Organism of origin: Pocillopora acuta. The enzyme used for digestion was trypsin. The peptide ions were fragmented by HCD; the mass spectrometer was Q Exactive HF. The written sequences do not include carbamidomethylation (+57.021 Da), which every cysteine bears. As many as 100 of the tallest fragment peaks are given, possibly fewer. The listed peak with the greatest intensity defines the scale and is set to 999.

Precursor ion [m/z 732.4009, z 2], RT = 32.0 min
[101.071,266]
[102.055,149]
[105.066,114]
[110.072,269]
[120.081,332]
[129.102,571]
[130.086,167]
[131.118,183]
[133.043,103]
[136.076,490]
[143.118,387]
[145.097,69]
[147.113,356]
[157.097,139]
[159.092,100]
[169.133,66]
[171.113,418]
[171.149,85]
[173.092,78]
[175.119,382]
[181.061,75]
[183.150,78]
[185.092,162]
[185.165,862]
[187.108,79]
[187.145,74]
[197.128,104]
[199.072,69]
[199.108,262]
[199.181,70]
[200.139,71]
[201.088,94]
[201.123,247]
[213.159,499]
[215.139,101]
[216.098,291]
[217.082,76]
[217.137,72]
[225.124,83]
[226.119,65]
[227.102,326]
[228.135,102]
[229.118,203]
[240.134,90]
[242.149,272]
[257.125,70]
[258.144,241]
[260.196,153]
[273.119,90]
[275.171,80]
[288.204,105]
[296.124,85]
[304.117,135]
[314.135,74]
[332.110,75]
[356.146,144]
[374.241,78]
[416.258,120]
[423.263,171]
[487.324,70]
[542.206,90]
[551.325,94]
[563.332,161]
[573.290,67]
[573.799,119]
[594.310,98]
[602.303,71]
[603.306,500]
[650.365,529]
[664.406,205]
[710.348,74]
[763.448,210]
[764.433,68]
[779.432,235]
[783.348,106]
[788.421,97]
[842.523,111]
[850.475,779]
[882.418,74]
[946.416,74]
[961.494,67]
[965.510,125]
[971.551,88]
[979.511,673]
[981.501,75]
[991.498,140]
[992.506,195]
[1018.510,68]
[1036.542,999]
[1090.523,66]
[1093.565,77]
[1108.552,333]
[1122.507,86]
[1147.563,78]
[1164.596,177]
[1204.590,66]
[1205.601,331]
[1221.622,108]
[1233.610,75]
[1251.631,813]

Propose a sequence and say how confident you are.
1) IVSQGESLSFGAIR | 0.90

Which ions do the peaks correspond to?
y10 at 1036.542 | a2 at 185.165 | y12 at 1251.631 | y8 at 850.475 | y9 at 979.511 | y6 at 650.365 | b2 at 213.159 | y1 at 175.119 | immonium F at 120.081 | GAI internal at 242.149 | immonium Q at 101.071 | y7 at 763.448 | y11 at 1164.596 | y5 at 563.332 | immonium E at 102.055 | y4 at 416.258 | y11-H2O^2 at 573.799 | y2 at 288.204 | SQG internal at 273.119 | y11-NH3 at 1147.563 | y12-H2O at 1233.610 | y9-H2O at 961.494
Another precursor seems to contribute: GLSPEEADLQYLK, charge 2, m/z 731.88; its peaks: y1 at 147.113 | b2 at 171.113 | b3 at 258.144 | y2 at 260.196 | y3 at 423.263 | y5 at 664.406 | y6 at 779.432 | y9 at 1108.552 | y10 at 1205.601